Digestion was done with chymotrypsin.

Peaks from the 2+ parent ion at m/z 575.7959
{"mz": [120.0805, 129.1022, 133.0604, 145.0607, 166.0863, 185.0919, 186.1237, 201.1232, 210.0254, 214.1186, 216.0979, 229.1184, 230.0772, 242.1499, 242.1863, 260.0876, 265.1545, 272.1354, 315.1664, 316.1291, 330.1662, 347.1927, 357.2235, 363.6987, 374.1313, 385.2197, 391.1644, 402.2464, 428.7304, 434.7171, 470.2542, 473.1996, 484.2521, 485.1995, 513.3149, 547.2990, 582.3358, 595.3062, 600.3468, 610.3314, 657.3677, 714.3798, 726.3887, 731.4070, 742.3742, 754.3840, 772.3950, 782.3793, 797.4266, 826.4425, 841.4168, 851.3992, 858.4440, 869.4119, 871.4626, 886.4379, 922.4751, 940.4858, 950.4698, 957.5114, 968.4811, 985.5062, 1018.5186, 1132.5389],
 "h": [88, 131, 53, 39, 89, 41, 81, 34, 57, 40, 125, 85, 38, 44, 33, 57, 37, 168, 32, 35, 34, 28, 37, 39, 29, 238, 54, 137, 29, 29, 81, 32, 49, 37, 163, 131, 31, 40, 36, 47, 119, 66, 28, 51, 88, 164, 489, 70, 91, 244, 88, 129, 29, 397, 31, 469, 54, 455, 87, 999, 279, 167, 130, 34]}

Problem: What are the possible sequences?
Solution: RDIKSGDNVF
Match confidence: 0.99

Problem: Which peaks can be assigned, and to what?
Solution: 120.0805 -> imm. F; 145.0607 -> internal SG; 166.0863 -> y1; 186.1237 -> internal NV-CO; 201.1232 -> internal DI-CO; 214.1186 -> internal NV; 229.1184 -> internal DI; 230.0772 -> internal DN; 242.1863 -> internal IK; 260.0876 -> internal SGD; 265.1545 -> y2; 272.1354 -> b2; 357.2235 -> a3; 374.1313 -> internal SGDN; 385.2197 -> b3; 434.7171 -> b8-H2O^2; 484.2521 -> b9-H2O^2; 513.3149 -> b4; 582.3358 -> b5-H2O; 600.3468 -> b5; 657.3677 -> b6; 754.3840 -> b7-H2O; 772.3950 -> b7; 858.4440 -> a8; 869.4119 -> b8-NH3; 886.4379 -> b8; 957.5114 -> a9; 968.4811 -> b9-NH3; 985.5062 -> b9

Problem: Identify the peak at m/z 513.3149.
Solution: m/z 513.3149 represents b4, namely the first 4 residues (RDIK), charge 1+.

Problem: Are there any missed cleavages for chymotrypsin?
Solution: Count: 0.

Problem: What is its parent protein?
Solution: Acetyl-CoA hydrolase (acer-1, Q18599), residues 48 to 57.